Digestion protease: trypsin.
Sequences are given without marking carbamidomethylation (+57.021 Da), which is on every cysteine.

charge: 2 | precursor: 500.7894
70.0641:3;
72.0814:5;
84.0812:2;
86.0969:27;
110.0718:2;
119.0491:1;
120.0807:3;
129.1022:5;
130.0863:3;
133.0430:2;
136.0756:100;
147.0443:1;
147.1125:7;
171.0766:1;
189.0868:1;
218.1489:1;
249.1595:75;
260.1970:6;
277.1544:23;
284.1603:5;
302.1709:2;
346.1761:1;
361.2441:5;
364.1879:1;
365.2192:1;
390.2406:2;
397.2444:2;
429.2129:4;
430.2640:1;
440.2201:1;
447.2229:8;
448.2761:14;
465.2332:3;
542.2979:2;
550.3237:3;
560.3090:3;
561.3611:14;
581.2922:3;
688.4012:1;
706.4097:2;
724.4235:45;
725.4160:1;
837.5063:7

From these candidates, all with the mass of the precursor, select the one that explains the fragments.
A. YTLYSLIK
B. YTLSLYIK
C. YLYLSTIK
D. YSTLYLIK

C

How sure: 99%
Labelled peaks:
| m/z | ion |
|---|---|
| 84.0812 | K-NH3 immonium |
| 86.0969 | L/I immonium |
| 129.1022 | y1-H2O |
| 130.0863 | y1-NH3 |
| 136.0756 | Y immonium |
| 147.1125 | y1 |
| 171.0766 | int(ST-H2O) |
| 189.0868 | int(ST) |
| 249.1595 | a2 |
| 260.1970 | y2 |
| 277.1544 | b2 |
| 284.1603 | int(LST-H2O) |
| 302.1709 | int(LST) |
| 346.1761 | int(YLS-H2O) |
| 361.2441 | y3 |
| 364.1879 | int(YLS) |
| 390.2406 | int(LYL) |
| 430.2640 | y4-H2O |
| 440.2201 | b3 |
| 448.2761 | y4 |
| 465.2332 | int(YLST) |
| 561.3611 | y5 |
| 706.4097 | y6-H2O |
| 724.4235 | y6 |
| 837.5063 | y7 |